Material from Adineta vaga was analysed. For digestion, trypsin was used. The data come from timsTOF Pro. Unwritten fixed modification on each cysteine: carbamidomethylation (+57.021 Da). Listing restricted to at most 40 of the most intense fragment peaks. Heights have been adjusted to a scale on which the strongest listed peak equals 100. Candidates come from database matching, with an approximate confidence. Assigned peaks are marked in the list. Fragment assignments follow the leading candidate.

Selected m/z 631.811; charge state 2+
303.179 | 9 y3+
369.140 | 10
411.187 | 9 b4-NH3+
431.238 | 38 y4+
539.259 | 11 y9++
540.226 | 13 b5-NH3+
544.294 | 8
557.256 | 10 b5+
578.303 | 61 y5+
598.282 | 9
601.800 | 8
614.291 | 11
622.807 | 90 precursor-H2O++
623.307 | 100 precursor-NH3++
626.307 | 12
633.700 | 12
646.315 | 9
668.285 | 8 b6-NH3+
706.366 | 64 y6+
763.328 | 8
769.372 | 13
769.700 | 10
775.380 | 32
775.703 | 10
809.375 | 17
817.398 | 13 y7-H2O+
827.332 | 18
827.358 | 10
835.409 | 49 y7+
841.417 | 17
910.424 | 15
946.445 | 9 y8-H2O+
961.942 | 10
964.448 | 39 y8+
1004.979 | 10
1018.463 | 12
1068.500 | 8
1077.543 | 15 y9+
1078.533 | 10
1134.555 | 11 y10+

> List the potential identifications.
QGLEEQFQAGR
Certainty: 99%
Alternative assignments: none in contention

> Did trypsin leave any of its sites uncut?
No.